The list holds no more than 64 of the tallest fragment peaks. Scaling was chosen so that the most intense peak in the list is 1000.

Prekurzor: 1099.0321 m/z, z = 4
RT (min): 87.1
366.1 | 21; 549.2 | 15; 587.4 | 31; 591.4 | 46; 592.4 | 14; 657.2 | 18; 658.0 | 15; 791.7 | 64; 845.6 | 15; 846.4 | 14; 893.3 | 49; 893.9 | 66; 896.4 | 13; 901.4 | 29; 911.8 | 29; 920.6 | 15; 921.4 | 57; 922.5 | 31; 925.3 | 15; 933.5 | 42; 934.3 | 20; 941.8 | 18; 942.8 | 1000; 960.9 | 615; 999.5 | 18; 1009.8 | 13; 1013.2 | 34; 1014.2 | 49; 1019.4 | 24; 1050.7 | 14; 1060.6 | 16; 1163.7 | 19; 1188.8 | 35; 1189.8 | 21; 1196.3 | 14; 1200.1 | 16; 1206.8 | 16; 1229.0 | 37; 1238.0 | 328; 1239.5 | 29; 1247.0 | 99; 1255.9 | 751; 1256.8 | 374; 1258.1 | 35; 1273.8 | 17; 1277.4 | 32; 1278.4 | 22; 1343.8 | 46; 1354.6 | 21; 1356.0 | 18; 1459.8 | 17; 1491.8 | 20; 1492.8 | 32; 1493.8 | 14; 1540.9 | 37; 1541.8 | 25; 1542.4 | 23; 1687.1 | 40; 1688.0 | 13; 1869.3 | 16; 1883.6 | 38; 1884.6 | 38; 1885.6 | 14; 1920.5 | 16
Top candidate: (tmt)-K(tmt)PPGT(ph)PPPSALPLGAPPPDALPPGPT(ph)PEDS(ph)PSLETGSR
Confidence: 60%
Could also be: (tmt)-K(tmt)PPGTPPPS(ph)ALPLGAPPPDALPPGPT(ph)PEDS(ph)PSLETGSR, 10%; other, 30%
Too few site-determining ions to place the modification firmly.
Observed mass: 4392.099 Da
Peak assignments under the best match:
366.1 | 21 "unassigned"; 549.2 | 15 "unassigned"; 587.4 | 31 "b1"; 591.4 | 46 "unassigned"; 592.4 | 14 "unassigned"; 657.2 | 18 "unassigned"; 658.0 | 15 "unassigned"; 791.7 | 64 "unassigned"; 845.6 | 15 "unassigned"; 846.4 | 14 "unassigned"; 893.3 | 49 "y17-H3PO4++"; 893.9 | 66 "unassigned"; 896.4 | 13 "unassigned"; 901.4 | 29 "unassigned"; 911.8 | 29 "b15-H3PO4++"; 920.6 | 15 "unassigned"; 921.4 | 57 "b5-H3PO4"; 922.5 | 31 "b5-H3PO4 13C"; 925.3 | 15 "unassigned"; 933.5 | 42 "unassigned"; 934.3 | 20 "unassigned"; 941.8 | 18 "unassigned"; 942.8 | 1000 "y17++"; 960.9 | 615 "b15++"; 999.5 | 18 "unassigned"; 1009.8 | 13 "unassigned"; 1013.2 | 34 "y9"; 1014.2 | 49 "unassigned"; 1019.4 | 24 "b5"; 1050.7 | 14 "unassigned"; 1060.6 | 16 "unassigned"; 1163.7 | 19 "unassigned"; 1188.8 | 35 "unassigned"; 1189.8 | 21 "unassigned"; 1196.3 | 14 "unassigned"; 1200.1 | 16 "unassigned"; 1206.8 | 16 "unassigned"; 1229.0 | 37 "unassigned"; 1238.0 | 328 "y23++"; 1239.5 | 29 "y11-H2O"; 1247.0 | 99 "b21-H2O++ or b21-NH3++"; 1255.9 | 751 "b21++"; 1256.8 | 374 "unassigned"; 1258.1 | 35 "unassigned"; 1273.8 | 17 "unassigned"; 1277.4 | 32 "unassigned"; 1278.4 | 22 "unassigned"; 1343.8 | 46 "b23-H2O++"; 1354.6 | 21 "y12"; 1356.0 | 18 "unassigned"; 1459.8 | 17 "unassigned"; 1491.8 | 20 "unassigned"; 1492.8 | 32 "unassigned"; 1493.8 | 14 "unassigned"; 1540.9 | 37 "unassigned"; 1541.8 | 25 "unassigned"; 1542.4 | 23 "unassigned"; 1687.1 | 40 "unassigned"; 1688.0 | 13 "unassigned"; 1869.3 | 16 "unassigned"; 1883.6 | 38 "y17"; 1884.6 | 38 "y17 13C"; 1885.6 | 14 "unassigned"; 1920.5 | 16 "unassigned"

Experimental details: The sample analysed here came from Homo sapiens. Conditions of this sample: strain: HEK293T; material: cells; extract: phosphopeptide enrichment (Fe-NTA); fraction: 6. Digestion was done with trypsin. Data were collected with CID fragmentation on Orbitrap Fusion Lumos. MS2 resolution: low (0.5 m/z tolerance).